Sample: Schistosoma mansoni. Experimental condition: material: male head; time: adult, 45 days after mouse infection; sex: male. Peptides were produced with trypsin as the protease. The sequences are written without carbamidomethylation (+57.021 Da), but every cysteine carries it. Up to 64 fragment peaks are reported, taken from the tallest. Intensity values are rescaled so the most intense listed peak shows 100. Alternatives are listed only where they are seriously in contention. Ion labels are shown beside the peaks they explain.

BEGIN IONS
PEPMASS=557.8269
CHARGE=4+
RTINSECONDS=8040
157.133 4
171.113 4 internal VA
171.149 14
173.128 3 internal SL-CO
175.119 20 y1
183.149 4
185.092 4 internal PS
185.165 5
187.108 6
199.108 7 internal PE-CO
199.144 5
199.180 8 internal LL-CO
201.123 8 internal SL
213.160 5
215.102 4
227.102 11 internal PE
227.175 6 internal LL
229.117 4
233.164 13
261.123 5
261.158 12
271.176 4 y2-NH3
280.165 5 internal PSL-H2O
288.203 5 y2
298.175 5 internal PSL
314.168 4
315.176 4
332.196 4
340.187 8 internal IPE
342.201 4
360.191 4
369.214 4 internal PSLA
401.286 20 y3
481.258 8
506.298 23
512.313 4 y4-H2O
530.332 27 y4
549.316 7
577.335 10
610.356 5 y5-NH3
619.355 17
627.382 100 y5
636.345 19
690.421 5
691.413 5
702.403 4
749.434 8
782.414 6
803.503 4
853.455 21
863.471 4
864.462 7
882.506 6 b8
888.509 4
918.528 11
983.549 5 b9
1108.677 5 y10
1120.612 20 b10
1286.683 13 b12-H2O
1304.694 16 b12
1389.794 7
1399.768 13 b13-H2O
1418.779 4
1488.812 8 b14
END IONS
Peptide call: KVAIQLNDTHPSLAIPELLR
Estimated confidence: 0.99
Chemical formula: C100H170N28O29
Precursor error: +4.3 ppm
Share of listed intensity explained: 56%
Bond coverage: 10 of 19
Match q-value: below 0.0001
Neutral mass: 2227.278 Da
Order not fixed by the main ion series: K1-D8, P11-S12, L13-A14